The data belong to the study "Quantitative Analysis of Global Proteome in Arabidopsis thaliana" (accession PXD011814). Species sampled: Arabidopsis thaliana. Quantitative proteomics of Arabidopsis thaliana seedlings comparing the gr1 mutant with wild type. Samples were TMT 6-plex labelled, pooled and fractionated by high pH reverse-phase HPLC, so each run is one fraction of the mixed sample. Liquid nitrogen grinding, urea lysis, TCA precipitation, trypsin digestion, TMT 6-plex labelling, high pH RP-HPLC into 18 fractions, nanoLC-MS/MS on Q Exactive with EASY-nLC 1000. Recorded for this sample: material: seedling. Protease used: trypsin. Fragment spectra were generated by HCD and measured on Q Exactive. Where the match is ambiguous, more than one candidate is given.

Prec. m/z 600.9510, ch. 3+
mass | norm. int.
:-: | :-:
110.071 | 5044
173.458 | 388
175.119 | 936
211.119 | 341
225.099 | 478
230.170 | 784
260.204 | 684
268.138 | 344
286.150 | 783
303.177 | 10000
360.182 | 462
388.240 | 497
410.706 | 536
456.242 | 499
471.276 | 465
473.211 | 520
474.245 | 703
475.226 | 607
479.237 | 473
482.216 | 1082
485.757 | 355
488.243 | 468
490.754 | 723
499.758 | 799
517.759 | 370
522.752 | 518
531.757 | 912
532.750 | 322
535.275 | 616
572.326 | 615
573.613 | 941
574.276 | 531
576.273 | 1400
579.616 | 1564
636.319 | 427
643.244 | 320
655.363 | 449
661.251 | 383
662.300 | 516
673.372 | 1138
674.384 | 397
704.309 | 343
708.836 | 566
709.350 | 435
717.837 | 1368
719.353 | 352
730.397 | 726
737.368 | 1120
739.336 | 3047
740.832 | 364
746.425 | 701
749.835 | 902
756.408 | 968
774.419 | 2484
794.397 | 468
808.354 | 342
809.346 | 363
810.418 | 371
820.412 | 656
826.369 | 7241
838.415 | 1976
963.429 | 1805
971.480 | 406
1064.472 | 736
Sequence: (+229.16)-GTM(+15.99)TTTHSYTGDQR (confidence 99%)
Modifications: a TMT 6/10/11-plex tag on the N-terminus and oxidation on M3
Monoisotopic mass: 1799.8311 Da
Matched intensity: 76%
Bonds covered: 11 of 13
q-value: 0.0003
Order not shown by the fragments: G1-T2, G11-D12
Fragment matches: 175.119 y1 | 303.177 y2 | 475.226 y4 | 576.273 y5 | 739.336 y6 | 826.369 y7 | 963.429 y8 | 482.216 y8^2 | 1064.472 y9 | 388.240 b2 | 535.275 b3 | 636.319 b4 | 737.368 b5 | 838.415 b6 | 488.243 b7^2 | 531.757 b8^2 | 749.835 b12^2 | 286.150 y2-NH3 | 808.354 y7-H2O | 809.346 y7-NH3 | 473.211 y8-H2O^2 | 471.276 b3-CH4SO | 572.326 b4-CH4SO | 673.372 b5-CH4SO | 719.353 b5-H2O | 774.419 b6-CH4SO | 820.412 b6-H2O | 479.237 b7-H2O^2 | 522.752 b8-H2O^2 | 740.832 b12-H2O^2 | 810.418 a6 | 579.616 p-CH4SO^3 | 225.099 internal-HS | 110.071 immonium H | 230.170 cleaved tag